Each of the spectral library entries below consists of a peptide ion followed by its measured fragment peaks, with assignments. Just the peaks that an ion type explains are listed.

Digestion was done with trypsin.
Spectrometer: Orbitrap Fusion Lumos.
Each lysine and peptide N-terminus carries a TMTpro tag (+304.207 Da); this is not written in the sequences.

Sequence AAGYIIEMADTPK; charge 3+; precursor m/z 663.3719
217.081 (311) "int DT"
243.133 (1182) "int IE"
274.689 (1257) "y2++"
305.214 (539) "cleaved tag"
318.111 (337) "int MAD"
356.217 (243) "int IIE"
376.251 (654) "b1"
451.318 (2467) "y1"
504.309 (1640) "b3"
548.371 (8705) "y2"
639.375 (822) "a4"
649.418 (1162) "y3"
667.372 (7529) "b4"
746.434 (743) "y4-H2O"
752.461 (505) "a5"
764.443 (1294) "y4"
780.455 (9999) "b5"
817.470 (298) "y5-H2O"
835.482 (595) "y5"
893.537 (1686) "b6"
966.524 (283) "y6"
1022.582 (1867) "b7"
1153.629 (255) "b8"
Probability: 99%

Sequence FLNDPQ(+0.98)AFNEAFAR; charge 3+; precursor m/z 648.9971
175.119 (1075) "y1"
227.102 (2257) "int PQ(+0.98)"
298.140 (1159) "int PQ(+0.98)A"
305.214 (828) "cleaved tag"
343.162 (799) "int LND"
452.282 (5698) "b1"
464.261 (2217) "y4"
565.365 (3110) "b2"
593.300 (1187) "y5"
679.408 (2434) "b3"
707.345 (3488) "y6"
777.404 (1265) "b4-NH3"
794.434 (9999) "b4"
854.412 (4560) "y7"
925.450 (5175) "y8"
1036.480 (834) "y9-H2O"
1054.490 (1697) "y9"
1151.545 (1645) "y10"
Probability: 98%

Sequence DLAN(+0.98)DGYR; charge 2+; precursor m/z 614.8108
175.119 (2571) "y1"
305.215 (1349) "cleaved tag"
321.155 (754) "y2-NH3"
392.247 (933) "a1"
395.203 (9999) "y3"
420.243 (2646) "b1"
510.229 (8955) "y4"
533.326 (1233) "b2"
604.362 (1477) "b3"
625.255 (2305) "y5"
696.296 (641) "y6"
719.393 (2217) "b4"
809.376 (2697) "y7"
834.413 (2177) "b5"
891.440 (1376) "b6"
Probability: 99%

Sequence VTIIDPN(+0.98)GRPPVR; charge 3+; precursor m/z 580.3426
175.119 (1135) "y1"
305.214 (355) "cleaved tag"
341.211 (7021) "y6++"
376.288 (301) "a1"
404.283 (923) "b1"
426.209 (413) "int PN(+0.98)GR"
438.738 (1047) "y8-NH3++"
447.251 (9999) "y8++"
451.265 (207) "y4-NH3"
468.293 (2079) "y4"
487.321 (191) "b2-H2O"
505.331 (1091) "b2"
600.403 (210) "b3-H2O"
618.414 (959) "b3"
664.388 (693) "y6-NH3"
681.415 (446) "y6"
731.496 (333) "b4"
779.415 (693) "y7-NH3"
846.525 (2494) "b5"
876.468 (931) "y8-NH3"
893.496 (603) "y8"
991.495 (352) "y9-NH3"
1058.607 (257) "b7"
Probability: 99%